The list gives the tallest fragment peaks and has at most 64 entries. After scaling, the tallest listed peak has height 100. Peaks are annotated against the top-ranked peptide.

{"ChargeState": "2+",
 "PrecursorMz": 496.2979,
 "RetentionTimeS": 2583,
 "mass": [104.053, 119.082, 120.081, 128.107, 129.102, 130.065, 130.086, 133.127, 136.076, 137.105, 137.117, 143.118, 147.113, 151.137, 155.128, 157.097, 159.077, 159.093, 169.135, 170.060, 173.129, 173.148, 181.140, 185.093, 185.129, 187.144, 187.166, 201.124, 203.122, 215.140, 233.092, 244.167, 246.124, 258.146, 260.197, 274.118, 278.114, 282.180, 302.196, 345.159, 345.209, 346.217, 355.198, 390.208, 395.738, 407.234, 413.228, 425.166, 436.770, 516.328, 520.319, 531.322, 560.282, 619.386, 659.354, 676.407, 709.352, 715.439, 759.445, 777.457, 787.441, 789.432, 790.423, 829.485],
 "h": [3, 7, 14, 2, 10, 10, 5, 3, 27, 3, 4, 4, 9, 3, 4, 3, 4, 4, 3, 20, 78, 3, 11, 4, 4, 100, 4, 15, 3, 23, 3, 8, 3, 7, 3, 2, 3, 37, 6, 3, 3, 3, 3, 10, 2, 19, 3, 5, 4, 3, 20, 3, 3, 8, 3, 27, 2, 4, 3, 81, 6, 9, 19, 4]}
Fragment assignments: 187.144 = a2, 777.457 = y7, 676.407 = y6, 215.140 = b2, 520.319 = y4, 407.234 = y3, 181.140 = y1, 129.102 = internal-GV-CO, 390.208 = y3-NH3, 619.386 = y5, 258.146 = internal-TGV, 159.077 = internal-TG, 436.770 = y8-H2O++, 157.097 = internal-GV, 759.445 = y7-H2O, 355.198 = b4-H2O
Matches: {"TLTGVLPER[Label:13C(6)]": "high"}
Mods: a heavy SILAC label on R9
Intensity explained: 47%
Bonds covered: 6 of 8
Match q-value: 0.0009
Protein's organism: Homo sapiens
Order not shown by the fragments: T1-L2, P7-E8

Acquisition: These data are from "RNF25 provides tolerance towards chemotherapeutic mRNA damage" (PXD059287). Species: Homo sapiens. Sample details: strain: HAP1; material: cells; dose: 5 µM; time: 4 hours; extract: diGly (ubiquitin remnant) peptide enrichment. The sample was digested using trypsin. Fragment spectra were generated by HCD and measured on Q Exactive Plus.